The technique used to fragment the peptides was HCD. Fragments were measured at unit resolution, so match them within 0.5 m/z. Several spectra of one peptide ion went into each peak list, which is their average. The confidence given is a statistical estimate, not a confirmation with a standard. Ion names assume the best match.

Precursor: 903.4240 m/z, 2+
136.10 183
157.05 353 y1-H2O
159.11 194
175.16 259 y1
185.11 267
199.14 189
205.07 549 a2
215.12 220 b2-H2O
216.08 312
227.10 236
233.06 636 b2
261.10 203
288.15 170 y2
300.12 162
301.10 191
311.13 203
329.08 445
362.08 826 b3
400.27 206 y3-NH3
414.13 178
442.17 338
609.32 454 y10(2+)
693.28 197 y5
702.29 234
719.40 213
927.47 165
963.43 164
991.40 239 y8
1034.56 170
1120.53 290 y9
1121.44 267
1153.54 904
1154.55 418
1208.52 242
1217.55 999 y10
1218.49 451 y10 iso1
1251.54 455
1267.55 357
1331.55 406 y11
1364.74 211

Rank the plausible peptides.
- TMEINPENAIM[+15.9949]EELR | 99%

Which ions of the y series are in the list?
y1, y2, y5, y8, y9, y10 and y11.

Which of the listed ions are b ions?
b2 and b3.